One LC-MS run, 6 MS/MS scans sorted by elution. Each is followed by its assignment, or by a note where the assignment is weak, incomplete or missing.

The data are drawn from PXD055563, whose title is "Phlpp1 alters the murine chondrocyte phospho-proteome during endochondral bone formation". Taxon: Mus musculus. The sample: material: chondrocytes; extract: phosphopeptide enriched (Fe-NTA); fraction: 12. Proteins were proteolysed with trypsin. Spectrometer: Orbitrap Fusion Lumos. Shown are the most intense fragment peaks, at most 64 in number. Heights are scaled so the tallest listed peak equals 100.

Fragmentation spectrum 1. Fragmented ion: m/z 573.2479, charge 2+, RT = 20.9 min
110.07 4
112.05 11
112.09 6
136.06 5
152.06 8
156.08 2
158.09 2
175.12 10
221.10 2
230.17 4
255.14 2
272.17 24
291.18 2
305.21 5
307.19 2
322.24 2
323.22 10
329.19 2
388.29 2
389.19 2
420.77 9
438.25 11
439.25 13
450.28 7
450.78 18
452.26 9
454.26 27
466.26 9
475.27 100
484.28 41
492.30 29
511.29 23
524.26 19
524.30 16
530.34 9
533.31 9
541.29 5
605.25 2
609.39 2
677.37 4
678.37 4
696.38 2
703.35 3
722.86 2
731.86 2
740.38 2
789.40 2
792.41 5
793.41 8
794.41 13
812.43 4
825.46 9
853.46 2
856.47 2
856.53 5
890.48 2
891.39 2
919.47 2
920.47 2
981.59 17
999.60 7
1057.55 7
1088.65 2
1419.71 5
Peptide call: [Acetyl]-SGPAM[Oxidation]ADEGPR
ID confidence: 0.25
Peak annotations:
- 175.12: y1
- 272.17: y2
- 329.19: y3
- 158.09: y1-17
- 255.14: y2-17
- 112.09: imm. R-17

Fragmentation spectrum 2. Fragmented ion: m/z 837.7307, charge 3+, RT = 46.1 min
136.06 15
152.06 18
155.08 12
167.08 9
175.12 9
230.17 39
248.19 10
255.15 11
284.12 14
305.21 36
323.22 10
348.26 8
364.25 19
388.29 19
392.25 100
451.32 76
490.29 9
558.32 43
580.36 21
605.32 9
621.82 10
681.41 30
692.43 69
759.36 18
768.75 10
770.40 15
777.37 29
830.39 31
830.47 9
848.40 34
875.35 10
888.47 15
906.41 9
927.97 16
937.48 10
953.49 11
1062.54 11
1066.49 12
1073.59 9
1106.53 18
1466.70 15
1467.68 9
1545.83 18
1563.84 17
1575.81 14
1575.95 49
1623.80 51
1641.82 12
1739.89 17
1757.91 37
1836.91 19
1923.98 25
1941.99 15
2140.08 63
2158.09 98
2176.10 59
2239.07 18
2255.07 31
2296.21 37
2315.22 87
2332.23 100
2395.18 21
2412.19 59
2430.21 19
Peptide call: [TMTpro]-SPS[Phospho]PDSAASRPQSS[Phospho]PGSK[TMTpro]
ID confidence: 0.75
Runners-up: [TMTpro]-SPS[Phospho]PDSAASRPQS[Phospho]SPGSK[TMTpro] (confidence 0.15)
The fragments leave the site open.
Peak annotations (best match):
- 451.32: y1
- 692.43: y4
- 392.25: b1
- 1073.59: y8-98
- 1545.83: y13-98
- 1757.91: y15-98
- 558.32: b3-98
- 770.40: b5-98
- 621.82: b10-98^2+
- 364.25: a1
- 305.21: intact tag

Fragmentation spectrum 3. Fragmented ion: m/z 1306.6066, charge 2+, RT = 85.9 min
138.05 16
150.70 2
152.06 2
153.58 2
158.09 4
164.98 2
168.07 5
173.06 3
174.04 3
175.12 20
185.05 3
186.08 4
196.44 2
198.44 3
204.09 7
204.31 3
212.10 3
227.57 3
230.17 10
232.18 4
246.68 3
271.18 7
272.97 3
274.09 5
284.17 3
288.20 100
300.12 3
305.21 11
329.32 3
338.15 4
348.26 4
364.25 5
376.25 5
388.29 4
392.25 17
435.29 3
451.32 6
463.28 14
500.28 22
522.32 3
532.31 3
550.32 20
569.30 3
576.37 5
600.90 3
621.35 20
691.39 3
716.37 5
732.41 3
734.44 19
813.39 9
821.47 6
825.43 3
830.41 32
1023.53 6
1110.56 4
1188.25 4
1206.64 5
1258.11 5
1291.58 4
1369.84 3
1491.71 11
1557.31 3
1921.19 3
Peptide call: [TMTpro]-SASAISSDSISTSADNFS[Phospho]PDLR
ID confidence: 0.99
Peak annotations:
- 175.12: y1
- 288.20: y2
- 500.28: y4
- 392.25: b1
- 463.28: b2
- 550.32: b3
- 621.35: b4
- 734.44: b5
- 821.47: b6
- 1023.53: b8
- 1110.56: b9
- 158.09: y1-17
- 271.18: y2-17
- 569.30: y5-98
- 716.37: y6-98
- 830.41: y7-98
- 1291.58: y12-98
- 1491.71: y14-98
- 532.31: b3-18
- 364.25: a1
- 435.29: a2
- 522.32: a3
- 305.21: intact tag

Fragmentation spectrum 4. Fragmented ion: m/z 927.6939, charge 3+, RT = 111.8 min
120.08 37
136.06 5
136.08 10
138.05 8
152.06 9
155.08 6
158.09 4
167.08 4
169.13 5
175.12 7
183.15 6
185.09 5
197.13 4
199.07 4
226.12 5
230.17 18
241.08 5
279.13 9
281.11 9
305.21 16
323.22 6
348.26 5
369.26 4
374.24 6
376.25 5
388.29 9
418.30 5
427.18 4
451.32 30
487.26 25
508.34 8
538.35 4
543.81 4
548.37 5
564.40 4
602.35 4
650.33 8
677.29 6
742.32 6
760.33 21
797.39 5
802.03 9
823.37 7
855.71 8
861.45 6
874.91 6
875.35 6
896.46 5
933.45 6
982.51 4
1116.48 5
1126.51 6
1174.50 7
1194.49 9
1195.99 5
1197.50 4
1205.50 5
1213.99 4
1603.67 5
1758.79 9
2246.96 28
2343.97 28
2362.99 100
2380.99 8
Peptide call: no peptide assigned

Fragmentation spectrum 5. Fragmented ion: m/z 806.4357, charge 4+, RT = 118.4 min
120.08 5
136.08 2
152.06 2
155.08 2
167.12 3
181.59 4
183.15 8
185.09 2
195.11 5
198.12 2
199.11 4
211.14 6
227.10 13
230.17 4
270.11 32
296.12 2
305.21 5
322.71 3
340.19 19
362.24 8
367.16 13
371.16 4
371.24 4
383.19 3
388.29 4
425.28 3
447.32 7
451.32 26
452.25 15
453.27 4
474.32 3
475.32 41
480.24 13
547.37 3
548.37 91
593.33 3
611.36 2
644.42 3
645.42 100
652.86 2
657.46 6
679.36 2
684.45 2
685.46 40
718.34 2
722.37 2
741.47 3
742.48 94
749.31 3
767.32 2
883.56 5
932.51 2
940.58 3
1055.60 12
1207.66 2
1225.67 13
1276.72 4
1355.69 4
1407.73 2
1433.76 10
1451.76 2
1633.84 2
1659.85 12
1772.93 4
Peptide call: [TMTpro]-GIPLPTGDTS[Phospho]PEPELLPGDPLPPPK[TMTpro]
ID confidence: 0.85
Runners-up: [TMTpro]-GIPLPTGDT[Phospho]SPEPELLPGDPLPPPK[TMTpro] (confidence 0.15)
The fragments leave the site open.
Peak annotations (best match):
- 451.32: y1
- 548.37: y2
- 645.42: y3
- 742.48: y4
- 611.36: y9^2+
- 362.24: b1
- 475.32: b2
- 685.46: b4
- 883.56: b6
- 940.58: b7
- 1055.60: b8
- 1225.67: b10-98
- 1451.76: b12-98
- 447.32: a2
- 657.46: a4
- 155.08: internal-PG
- 167.12: internal-PP-28
- 183.15: internal-IP-28
- 195.11: internal-PP
- 199.11: internal-PT
- 211.14: internal-IP
- 227.10: internal-PE
- 270.11: internal-PGD
- 340.19: internal-PEL
- 367.16: internal-PGDP
- 371.16: internal-PTGD
- 383.19: internal-LPGD
- 453.27: internal-PELL
- 480.24: internal-PGDPL
- 679.36: internal-PEPELL
- 305.21: intact tag

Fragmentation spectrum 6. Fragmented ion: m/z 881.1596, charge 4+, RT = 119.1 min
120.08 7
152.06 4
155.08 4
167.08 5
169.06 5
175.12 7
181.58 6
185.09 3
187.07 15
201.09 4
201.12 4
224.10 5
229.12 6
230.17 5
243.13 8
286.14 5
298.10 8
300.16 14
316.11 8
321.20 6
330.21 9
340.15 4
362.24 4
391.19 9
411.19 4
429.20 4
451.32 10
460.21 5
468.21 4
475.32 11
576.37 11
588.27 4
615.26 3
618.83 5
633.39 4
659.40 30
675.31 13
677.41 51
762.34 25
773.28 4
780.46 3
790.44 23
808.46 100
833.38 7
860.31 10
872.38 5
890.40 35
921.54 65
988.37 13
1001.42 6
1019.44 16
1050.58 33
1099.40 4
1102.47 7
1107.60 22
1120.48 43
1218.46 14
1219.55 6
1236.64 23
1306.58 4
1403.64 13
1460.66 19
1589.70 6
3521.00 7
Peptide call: [TMTpro]-GITTMIEGELGEVEAEGPSVTEGASSQS[Phospho]SER
ID confidence: 0.95
Peak annotations:
- 175.12: y1
- 391.19: y3
- 773.28: y6
- 860.31: y7
- 988.37: y9
- 1218.46: y11
- 362.24: b1
- 475.32: b2
- 576.37: b3
- 677.41: b4
- 808.46: b5
- 921.54: b6
- 1050.58: b7
- 1107.60: b8
- 1236.64: b9
- 460.21: y4-98
- 588.27: y5-98
- 675.31: y6-98
- 762.34: y7-98
- 833.38: y8-98
- 890.40: y9-98
- 1019.44: y10-98
- 1099.40: y10-18
- 1120.48: y11-98
- 1219.55: y12-98
- 1306.58: y13-98
- 1403.64: y14-98
- 1460.66: y15-98
- 1589.70: y16-98
- 659.40: b4-18
- 790.44: b5-18
- 780.46: a5
- 155.08: internal-GP
- 167.08: internal-PS-18
- 169.06: internal-EG-18
- 185.09: internal-PS
- 187.07: internal-EG
- 201.09: internal-EA
- 201.12: internal-VT
- 229.12: internal-EV
- 243.13: internal-IE
- 286.14: internal-GEV
- 298.10: internal-EGE-18
- 300.16: internal-IEG
- 316.11: internal-EGE
- 429.20: internal-IEGE